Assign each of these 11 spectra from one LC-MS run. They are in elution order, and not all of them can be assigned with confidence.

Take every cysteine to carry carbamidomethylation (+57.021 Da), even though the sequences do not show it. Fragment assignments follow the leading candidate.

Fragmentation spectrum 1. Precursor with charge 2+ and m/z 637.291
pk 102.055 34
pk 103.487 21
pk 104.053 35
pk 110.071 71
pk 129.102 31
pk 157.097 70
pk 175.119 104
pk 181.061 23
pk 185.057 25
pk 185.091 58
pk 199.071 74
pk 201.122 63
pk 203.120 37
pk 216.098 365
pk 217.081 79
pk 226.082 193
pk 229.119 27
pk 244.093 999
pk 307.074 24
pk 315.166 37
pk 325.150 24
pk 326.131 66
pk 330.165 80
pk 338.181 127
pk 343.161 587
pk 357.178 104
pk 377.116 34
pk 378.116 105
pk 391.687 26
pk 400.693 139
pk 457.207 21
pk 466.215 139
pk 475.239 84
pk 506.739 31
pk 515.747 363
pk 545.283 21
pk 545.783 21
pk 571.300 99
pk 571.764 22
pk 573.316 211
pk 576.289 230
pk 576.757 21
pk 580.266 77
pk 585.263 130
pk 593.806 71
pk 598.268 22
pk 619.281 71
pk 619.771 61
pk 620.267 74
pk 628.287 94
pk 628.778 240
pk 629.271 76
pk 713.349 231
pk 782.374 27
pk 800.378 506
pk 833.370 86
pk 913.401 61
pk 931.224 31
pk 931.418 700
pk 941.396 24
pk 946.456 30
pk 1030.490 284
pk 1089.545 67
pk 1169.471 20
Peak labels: 244.09 (b2) | 931.42 (y7) | 343.16 (b3) | 800.38 (y6) | 216.10 (a2) | 515.75 (y8²⁺) | 1030.49 (y8) | 628.78 (parent-NH3²⁺) | 713.35 (y5) | 576.29 (y4) | 226.08 (b2-H2O) | 400.69 (y6²⁺) | 466.22 (y7²⁺) | 357.18 (y5²⁺) | 175.12 (y1) | 628.29 (parent-H2O²⁺) | 475.24 (y3) | 580.27 (y9²⁺) | 110.07 (imm. H) | 326.13 (b3-NH3) | 201.12 (int(EV-CO)) | 315.17 (a3) | 104.05 (imm. M) | 102.06 (imm. E) | 506.74 (y8-H2O²⁺) | 782.37 (y6-H2O) | 229.12 (int(EV)) | 391.69 (y6-H2O²⁺) | 325.15 (b3-H2O) | 457.21 (y7-H2O²⁺)
Peptide matches:
#1 NEVMSHTNWR 0.99
Bonds covered: 8 of 9

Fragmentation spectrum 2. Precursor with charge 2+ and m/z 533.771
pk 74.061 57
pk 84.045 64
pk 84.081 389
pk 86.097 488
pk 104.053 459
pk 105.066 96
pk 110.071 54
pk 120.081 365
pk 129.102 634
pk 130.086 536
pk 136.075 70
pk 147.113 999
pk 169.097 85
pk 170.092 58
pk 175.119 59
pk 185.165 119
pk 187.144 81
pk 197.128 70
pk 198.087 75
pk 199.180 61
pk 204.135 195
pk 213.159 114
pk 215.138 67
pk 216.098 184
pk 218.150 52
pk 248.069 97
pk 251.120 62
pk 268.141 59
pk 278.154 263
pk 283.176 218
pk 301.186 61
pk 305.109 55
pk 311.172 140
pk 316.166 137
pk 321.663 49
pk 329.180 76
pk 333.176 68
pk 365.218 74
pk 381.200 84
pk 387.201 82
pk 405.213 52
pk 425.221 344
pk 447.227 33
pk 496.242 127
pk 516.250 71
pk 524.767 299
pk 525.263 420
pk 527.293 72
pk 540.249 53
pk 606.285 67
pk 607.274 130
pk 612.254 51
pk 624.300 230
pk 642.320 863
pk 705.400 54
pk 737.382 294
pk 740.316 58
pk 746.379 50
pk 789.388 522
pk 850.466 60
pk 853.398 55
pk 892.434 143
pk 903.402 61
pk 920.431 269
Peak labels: 147.11 (y1) | 642.32 (b5) | 129.10 (y1-H2O) | 130.09 (y1-NH3) | 789.39 (b6) | 86.10 (imm. L/I) | 104.05 (imm. M) | 525.26 (parent-NH3²⁺) | 84.08 (imm. K-NH3) | 120.08 (imm. F) | 425.22 (y3) | 524.77 (parent-H2O²⁺) | 920.43 (b7) | 278.15 (y2) | 892.43 (a7) | 527.29 (b4) | 84.05 (imm. E-H2O) | 903.40 (b7-NH3) | 268.14 (b2-NH3) | 540.25 (y4) | 321.66 (b5²⁺)
Peptide matches:
#1 QRIEDFMK 0.99
Bonds covered: 4 of 7

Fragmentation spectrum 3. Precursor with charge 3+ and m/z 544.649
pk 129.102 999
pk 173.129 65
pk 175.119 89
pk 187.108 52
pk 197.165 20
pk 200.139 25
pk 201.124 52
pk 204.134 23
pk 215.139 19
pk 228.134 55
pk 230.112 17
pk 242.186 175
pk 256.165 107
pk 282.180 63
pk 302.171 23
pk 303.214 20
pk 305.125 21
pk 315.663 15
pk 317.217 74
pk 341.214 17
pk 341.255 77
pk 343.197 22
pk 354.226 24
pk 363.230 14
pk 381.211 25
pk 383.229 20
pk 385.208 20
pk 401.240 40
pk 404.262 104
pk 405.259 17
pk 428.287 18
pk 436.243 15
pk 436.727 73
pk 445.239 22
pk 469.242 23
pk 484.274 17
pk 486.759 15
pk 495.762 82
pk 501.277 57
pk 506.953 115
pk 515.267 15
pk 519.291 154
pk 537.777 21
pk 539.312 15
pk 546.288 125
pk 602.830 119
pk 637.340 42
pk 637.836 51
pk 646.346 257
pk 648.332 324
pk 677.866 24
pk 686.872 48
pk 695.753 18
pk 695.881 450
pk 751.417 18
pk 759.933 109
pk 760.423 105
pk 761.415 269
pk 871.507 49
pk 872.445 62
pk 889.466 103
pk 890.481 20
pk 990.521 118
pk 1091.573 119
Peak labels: 695.88 (y12²⁺) | 648.33 (y5) | 761.42 (y6) | 646.35 (y11²⁺) | 242.19 (b2) | 519.29 (y4) | 546.29 (y9²⁺) | 602.83 (y10²⁺) | 1091.57 (y9) | 990.52 (y8) | 506.95 (y13³⁺) | 759.93 (y13²⁺) | 404.26 (y3) | 889.47 (y7) | 175.12 (y1) | 495.76 (y8²⁺) | 341.26 (b3) | 436.73 (y7-NH3²⁺) | 173.13 (int(SL-CO)) | 872.45 (y7-NH3) | 501.28 (y4-H2O) | 187.11 (int(VS)) | 201.12 (int(SL)) | 637.84 (y11-NH3²⁺) | 686.87 (y12-H2O²⁺) | 637.34 (y11-H2O²⁺) | 401.24 (int(VSLT)) | 381.21 (y6²⁺) | 302.17 (int(SLT)) | 343.20 (int(TQL)) | 445.24 (y7²⁺) | 537.78 (y9-NH3²⁺) | 303.21 (y2) | 215.14 (int(LT)) | 428.29 (b4) | 751.42 (y13-NH3²⁺) | 230.11 (int(TQ)) | 486.76 (y8-H2O²⁺) | 315.66 (y5-H2O²⁺) | 363.23 (b7-H2O²⁺)
Peptide matches:
#1 IKVSLTTQLEDTKR 0.99
Bonds covered: 13 of 13

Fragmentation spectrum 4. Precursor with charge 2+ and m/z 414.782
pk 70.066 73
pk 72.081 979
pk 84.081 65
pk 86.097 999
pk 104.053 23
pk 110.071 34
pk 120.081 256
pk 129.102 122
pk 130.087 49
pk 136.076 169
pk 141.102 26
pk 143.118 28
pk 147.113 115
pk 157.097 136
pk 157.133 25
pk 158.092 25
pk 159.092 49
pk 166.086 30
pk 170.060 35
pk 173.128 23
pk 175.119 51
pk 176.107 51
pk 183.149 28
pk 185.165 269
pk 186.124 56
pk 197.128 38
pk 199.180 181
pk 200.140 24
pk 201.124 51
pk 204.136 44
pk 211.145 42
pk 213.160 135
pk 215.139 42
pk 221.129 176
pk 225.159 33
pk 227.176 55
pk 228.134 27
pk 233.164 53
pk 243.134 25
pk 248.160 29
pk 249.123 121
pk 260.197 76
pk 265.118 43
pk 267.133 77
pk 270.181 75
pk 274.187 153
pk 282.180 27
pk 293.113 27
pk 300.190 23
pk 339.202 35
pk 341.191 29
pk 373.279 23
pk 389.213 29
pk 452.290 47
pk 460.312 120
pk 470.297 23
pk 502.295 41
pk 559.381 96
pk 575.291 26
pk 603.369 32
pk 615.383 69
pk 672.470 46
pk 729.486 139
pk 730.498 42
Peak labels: 86.10 (imm. L/I) | 72.08 (imm. V) | 185.17 (int(LV-CO)) | 199.18 (int(II-CO)) | 729.49 (y7) | 157.10 (b2) | 213.16 (int(LV)) | 129.10 (a2) | 460.31 (y4) | 147.11 (y1) | 559.38 (y5) | 260.20 (y2) | 270.18 (b3) | 84.08 (imm. K-NH3) | 227.18 (int(II)) | 201.12 (int(SI)) | 130.09 (y1-NH3) | 672.47 (y6) | 282.18 (int(LVS-H2O)) | 300.19 (int(LVS)) | 173.13 (int(SI-CO)) | 373.28 (y3)
Peptide matches:
#1 VGLVSIIK 0.80
#2 VGLVSILK 0.15
These differ only by I and L, which have the same mass.

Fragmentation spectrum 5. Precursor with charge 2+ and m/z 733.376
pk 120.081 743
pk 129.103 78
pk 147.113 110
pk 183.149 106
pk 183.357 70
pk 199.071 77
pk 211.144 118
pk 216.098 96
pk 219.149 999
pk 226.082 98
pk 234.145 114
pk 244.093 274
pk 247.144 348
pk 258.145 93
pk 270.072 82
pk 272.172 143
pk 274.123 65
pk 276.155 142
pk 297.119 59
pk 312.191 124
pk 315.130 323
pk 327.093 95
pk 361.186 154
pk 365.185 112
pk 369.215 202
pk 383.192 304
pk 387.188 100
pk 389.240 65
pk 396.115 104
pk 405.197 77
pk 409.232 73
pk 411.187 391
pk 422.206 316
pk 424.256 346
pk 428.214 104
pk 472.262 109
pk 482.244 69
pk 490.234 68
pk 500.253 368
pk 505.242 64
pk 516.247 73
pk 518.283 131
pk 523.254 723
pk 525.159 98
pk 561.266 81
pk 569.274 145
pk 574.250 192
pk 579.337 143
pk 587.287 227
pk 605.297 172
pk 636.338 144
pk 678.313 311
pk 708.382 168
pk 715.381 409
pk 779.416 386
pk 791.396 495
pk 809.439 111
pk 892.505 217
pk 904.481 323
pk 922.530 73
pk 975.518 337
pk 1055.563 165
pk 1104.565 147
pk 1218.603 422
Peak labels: 411.19 (b4) | 779.42 (y7) | 383.19 (a4) | 892.51 (y8) | 574.25 (b5) | 708.38 (y6) | 1055.56 (y9) | 272.17 (y2) | 579.34 (y5) | 409.23 (y3)
Peptide matches:
#1 (pyro)-QADIYIAEGLHPR 0.90
Bonds covered: 7 of 12
Another precursor seems to contribute: FVNEAILCLEEK (2+, m/z 732.87): 147.11 (y1) | 247.14 (b2) | 276.16 (y2) | 361.19 (b3) | 405.20 (y3) | 518.28 (y4) | 561.27 (b5) | 678.31 (y5) | 791.40 (y6) | 904.48 (y7) | 975.52 (y8) | 1104.57 (y9) | 1218.60 (y10)

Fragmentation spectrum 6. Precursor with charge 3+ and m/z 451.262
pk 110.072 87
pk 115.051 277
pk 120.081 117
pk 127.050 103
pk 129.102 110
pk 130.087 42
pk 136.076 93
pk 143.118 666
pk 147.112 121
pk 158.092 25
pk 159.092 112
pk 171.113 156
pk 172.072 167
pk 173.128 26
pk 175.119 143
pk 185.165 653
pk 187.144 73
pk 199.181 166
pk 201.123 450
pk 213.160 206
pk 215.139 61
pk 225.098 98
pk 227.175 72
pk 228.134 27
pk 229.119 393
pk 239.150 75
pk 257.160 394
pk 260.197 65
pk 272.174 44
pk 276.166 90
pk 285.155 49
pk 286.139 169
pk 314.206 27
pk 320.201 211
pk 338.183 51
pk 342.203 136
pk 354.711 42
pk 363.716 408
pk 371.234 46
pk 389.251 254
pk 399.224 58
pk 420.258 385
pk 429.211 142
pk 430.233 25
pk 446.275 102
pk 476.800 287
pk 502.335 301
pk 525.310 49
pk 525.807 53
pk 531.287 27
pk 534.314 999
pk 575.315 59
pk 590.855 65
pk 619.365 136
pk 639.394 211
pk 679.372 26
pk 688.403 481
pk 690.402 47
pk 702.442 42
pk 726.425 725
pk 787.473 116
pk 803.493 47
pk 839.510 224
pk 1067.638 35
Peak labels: 534.31 (y9²⁺) | 726.43 (y6) | 143.12 (int(GI-CO)) | 201.12 (int(IS)) | 363.72 (y6²⁺) | 257.16 (a4) | 229.12 (int(ID)) | 420.26 (y7²⁺) | 502.34 (y4) | 476.80 (y8²⁺) | 115.05 (b2) | 389.25 (y3) | 839.51 (y7) | 320.20 (y5²⁺) | 639.39 (y5) | 286.14 (int(GID)) | 172.07 (b3) | 199.18 (int(LI-CO)) | 171.11 (int(GI)) | 175.12 (y1) | 342.20 (int(IDL)) | 619.37 (y11²⁺) | 225.10 (int(SH)) | 276.17 (y2) | 110.07 (imm. H) | 187.14 (int(IT-CO)) | 227.18 (int(LI)) | 590.86 (y10²⁺) | 215.14 (int(IT)) | 399.22 (int(GIDL)) | 525.81 (y9-H2O²⁺ M+1) | 338.18 (int(ISH)) | 285.16 (b4) | 525.31 (y9-H2O²⁺) | 354.71 (y6-H2O²⁺) | 228.13 (int(GGI)) | 314.21 (int(LIS)) | 173.13 (int(IS-CO)) | 158.09 (y1-NH3)
Peptide matches:
#1 GGGIDLISHIITR 0.99
Bonds covered: 11 of 12

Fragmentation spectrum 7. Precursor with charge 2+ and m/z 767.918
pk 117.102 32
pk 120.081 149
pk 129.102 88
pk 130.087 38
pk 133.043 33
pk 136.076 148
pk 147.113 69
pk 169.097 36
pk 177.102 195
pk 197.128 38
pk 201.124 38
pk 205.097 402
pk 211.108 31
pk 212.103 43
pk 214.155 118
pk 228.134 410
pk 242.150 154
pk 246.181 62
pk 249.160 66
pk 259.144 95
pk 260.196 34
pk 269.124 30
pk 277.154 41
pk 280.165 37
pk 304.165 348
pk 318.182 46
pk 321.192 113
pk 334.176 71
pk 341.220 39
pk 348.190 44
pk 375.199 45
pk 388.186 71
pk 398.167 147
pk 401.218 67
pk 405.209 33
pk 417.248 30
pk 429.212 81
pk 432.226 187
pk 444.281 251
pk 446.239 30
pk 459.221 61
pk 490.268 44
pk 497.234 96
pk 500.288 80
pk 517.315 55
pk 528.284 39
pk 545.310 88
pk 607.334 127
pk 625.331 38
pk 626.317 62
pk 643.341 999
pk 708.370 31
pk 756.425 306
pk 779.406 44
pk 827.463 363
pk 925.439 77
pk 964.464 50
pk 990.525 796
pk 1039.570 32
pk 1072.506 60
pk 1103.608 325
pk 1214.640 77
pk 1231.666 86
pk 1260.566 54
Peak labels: 643.34 (y6) | 990.53 (y9) | 228.13 (int(VQ)) | 205.10 (b2) | 827.46 (y8) | 304.17 (b3) | 756.43 (y7) | 177.10 (a2) | 432.23 (b4) | 242.15 (int(QI)) | 120.08 (imm. F) | 136.08 (imm. Y) | 398.17 (int(PNGE)) | 607.33 (y11-H2O²⁺) | 214.16 (int(QI-CO)) | 497.23 (int(PNGEV)) | 129.10 (y1-H2O) | 545.31 (b5) | 1231.67 (y11) | 1214.64 (y11-NH3) | 147.11 (y1) | 249.16 (int(IY-CO)) | 246.18 (y2) | 626.32 (y6-NH3) | 517.32 (a5) | 779.41 (b7) | 348.19 (int(IYA)) | 212.10 (int(PN)) | 277.15 (int(IY)) | 341.22 (int(VQI)) | 528.28 (b5-NH3) | 625.33 (y6-H2O) | 130.09 (y1-NH3) | 708.37 (b6) | 269.12 (int(PNG))
Peptide matches:
#1 GFVQIYALPNGEVK 0.99
Bonds covered: 9 of 13

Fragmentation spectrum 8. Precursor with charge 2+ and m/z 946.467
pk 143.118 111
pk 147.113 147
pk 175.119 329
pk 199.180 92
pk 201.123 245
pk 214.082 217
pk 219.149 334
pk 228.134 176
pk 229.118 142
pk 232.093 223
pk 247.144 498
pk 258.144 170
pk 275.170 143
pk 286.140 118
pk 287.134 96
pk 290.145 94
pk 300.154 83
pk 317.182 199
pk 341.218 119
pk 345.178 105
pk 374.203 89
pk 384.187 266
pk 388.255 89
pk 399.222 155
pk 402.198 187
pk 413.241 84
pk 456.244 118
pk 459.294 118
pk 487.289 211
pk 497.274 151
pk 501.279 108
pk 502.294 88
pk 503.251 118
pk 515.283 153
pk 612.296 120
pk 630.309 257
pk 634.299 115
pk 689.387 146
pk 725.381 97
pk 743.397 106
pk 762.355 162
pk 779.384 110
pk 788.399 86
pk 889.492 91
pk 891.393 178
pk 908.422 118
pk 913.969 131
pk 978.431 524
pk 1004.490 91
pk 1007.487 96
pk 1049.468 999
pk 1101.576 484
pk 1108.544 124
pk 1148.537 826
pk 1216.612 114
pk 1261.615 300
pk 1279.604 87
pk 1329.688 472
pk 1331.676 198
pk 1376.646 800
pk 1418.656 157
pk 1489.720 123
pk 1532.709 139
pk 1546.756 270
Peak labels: 247.14 (b2) | 1101.58 (y10) | 219.15 (a2) | 258.14 (y2-NH3) | 1418.66 (y13) | 147.11 (y1) | 689.39 (y6) | 275.17 (y2) | 1532.71 (y14) | 459.29 (y4) | 1216.61 (y11) | 889.49 (y8) | 388.26 (y3)
Peptide matches:
#1 VFLNSDDPDSLTEAIQK 0.99
Bonds covered: 11 of 16

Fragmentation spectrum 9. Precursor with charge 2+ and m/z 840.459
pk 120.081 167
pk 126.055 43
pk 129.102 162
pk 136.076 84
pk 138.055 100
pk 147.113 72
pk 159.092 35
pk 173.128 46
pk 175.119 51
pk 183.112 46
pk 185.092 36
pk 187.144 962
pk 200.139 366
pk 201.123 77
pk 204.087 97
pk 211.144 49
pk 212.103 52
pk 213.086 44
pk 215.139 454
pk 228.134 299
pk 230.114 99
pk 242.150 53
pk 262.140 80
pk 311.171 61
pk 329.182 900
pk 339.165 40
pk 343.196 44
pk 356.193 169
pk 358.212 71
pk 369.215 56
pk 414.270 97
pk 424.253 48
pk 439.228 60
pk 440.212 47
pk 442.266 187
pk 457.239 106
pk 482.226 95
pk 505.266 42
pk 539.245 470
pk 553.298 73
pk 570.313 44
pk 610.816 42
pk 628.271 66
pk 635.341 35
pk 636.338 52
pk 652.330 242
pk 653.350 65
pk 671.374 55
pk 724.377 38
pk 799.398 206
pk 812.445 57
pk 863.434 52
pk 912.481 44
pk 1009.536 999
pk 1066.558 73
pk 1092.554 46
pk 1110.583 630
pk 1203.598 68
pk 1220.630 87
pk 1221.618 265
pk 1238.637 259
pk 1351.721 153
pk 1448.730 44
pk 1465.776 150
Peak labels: 1009.54 (y9) | 187.14 (a2) | 329.18 (b3) | 1110.58 (y10) | 539.25 (y5) | 215.14 (b2) | 200.14 (int(IN-CO)) | 228.13 (int(IN)) | 1221.62 (y11-NH3) | 1238.64 (y11) | 652.33 (y6) | 799.40 (y7) | 442.27 (b4) | 356.19 (int(NLQ)) | 120.08 (imm. F) | 129.10 (y1-H2O) | 1351.72 (y12) | 1465.78 (y13) | 457.24 (int(NLQT)) | 230.11 (int(QT)) | 414.27 (a4) | 482.23 (y4) | 1220.63 (y11-H2O) | 136.08 (imm. Y) | 262.14 (y2) | 553.30 (b5-NH3) | 147.11 (y1) | 358.21 (int(PLF)) | 311.17 (b3-H2O) | 671.37 (b6) | 242.15 (int(LQ)) | 212.10 (int(QT-H2O)) | 211.14 (int(PL)) | 424.25 (b4-H2O) | 912.48 (y8) | 343.20 (int(LQT)) | 1448.73 (y13-NH3) | 505.27 (y9²⁺) | 610.82 (y11-H2O²⁺) | 724.38 (y13-H2O²⁺)
Peptide matches:
#1 TINLQTPLFIGGYDK 0.90
Bonds covered: 12 of 14

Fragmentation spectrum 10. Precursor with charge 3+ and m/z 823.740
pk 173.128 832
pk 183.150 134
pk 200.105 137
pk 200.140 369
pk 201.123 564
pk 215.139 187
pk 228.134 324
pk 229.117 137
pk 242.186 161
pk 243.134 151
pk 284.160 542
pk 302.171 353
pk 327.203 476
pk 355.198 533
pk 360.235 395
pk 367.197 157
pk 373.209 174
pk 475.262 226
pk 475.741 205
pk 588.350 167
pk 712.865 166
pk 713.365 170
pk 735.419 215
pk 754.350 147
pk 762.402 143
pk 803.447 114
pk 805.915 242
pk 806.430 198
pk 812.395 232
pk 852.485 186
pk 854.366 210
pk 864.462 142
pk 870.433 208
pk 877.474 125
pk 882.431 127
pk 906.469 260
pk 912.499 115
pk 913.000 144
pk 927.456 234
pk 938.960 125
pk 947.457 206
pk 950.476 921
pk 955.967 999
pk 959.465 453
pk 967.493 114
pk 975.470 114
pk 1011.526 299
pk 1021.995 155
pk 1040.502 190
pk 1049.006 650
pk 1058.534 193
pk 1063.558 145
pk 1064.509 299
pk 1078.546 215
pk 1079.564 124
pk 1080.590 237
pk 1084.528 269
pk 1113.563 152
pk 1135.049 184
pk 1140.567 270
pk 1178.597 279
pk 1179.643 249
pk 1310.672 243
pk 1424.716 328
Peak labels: 955.97 (y17²⁺) | 173.13 (a2) | 1049.01 (y18²⁺) | 201.12 (b2) | 284.16 (b3-H2O) | 355.20 (b4-H2O) | 360.24 (y3) | 302.17 (b3) | 1424.72 (y12) | 1011.53 (y8) | 1140.57 (y9) | 1084.53 (y19²⁺) | 1310.67 (y11) | 805.92 (y14²⁺) | 927.46 (y16²⁺) | 475.26 (y4) | 735.42 (y6) | 870.43 (y15²⁺) | 947.46 (y17-NH3²⁺) | 1040.50 (y18-NH3²⁺) | 215.14 (int(LT)) | 1135.05 (y20²⁺) | 373.21 (b4) | 713.37 (y12²⁺ M+1) | 588.35 (y5) | 712.87 (y12²⁺) | 243.13 (int(LE)) | 762.40 (y13²⁺) | 864.46 (y7) | 229.12 (int(LD))
Peptide matches:
#1 SLTAWGNESVNGLEFEFLDGRK 0.99
Bonds covered: 17 of 21

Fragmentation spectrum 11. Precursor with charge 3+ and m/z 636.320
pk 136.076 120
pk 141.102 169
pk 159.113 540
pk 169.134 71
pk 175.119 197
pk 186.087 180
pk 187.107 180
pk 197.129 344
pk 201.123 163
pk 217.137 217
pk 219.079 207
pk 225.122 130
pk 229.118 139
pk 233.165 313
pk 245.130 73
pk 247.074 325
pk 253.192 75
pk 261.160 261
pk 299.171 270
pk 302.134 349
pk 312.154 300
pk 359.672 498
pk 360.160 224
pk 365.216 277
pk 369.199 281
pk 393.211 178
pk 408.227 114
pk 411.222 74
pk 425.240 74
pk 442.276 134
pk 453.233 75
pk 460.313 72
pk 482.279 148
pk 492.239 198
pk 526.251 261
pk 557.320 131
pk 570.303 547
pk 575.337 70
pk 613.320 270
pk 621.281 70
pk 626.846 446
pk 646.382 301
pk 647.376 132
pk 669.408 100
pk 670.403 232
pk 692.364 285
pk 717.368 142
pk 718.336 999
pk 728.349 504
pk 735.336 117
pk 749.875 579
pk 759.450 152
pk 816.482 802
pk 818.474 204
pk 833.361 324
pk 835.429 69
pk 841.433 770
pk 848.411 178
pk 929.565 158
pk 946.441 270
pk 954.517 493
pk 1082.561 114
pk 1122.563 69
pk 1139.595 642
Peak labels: 718.34 (y6) | 359.67 (y6²⁺) | 302.13 (y5-H2O²⁺) | 833.36 (y7) | 946.44 (y8) | 360.16 (b3) | 217.14 (a2) | 492.24 (y4) | 175.12 (y1) | 848.41 (b7) | 735.34 (b6) | 245.13 (b2) | 621.28 (y5)
Peptide matches:
#1 LMDFVELILDPETESR 0.99
Bonds covered: 10 of 15

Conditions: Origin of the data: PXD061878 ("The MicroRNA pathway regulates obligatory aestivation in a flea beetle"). This sample is of Psylliodes chrysocephalus origin. Sample details: material: whole body, adult females (pool of 4). Digestion protease: trypsin. Acquisition details: instrument Q Exactive, fragmentation HCD.